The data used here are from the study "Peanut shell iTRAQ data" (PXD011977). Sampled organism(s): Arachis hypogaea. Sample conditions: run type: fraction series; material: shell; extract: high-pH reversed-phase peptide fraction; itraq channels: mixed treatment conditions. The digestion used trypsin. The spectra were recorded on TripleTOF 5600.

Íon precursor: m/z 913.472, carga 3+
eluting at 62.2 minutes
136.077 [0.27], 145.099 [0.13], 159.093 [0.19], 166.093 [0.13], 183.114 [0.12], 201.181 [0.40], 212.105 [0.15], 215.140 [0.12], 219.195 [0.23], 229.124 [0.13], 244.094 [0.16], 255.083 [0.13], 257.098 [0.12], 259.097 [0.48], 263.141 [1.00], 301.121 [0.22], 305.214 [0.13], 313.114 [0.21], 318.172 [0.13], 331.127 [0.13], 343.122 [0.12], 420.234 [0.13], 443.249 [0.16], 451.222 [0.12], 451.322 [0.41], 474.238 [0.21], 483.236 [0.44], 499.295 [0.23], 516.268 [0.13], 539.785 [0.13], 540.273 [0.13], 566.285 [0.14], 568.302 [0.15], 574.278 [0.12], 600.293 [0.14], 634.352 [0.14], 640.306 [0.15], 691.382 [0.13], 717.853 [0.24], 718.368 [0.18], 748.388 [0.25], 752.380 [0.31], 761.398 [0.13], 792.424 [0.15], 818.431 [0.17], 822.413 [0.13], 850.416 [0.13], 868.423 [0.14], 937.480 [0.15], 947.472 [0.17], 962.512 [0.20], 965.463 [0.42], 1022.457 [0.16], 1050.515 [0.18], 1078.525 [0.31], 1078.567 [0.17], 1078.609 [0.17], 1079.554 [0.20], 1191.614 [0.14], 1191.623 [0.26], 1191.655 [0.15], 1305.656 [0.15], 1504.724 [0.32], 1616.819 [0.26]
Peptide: (+304.21)-GHSYSEIINESLIEAVDSLNPF (leaning, 70%); or another sequence or form (doubtful, 30%)
Fragment matches:
136.077  immonium Y
263.141  y2
305.214  intact tag
313.114  NES-H2O internal
331.127  NES internal
443.249  SEII internal
474.238  b6-H2O 2+
483.236  b6 2+
499.295  b2
539.785  b7 2+
717.853  b10 2+
752.380  b11-H2O 2+
965.463  b6
1078.567  b7
1191.623  b8
1305.656  b9
1504.724  b11-NH3
1616.819  b12-H2O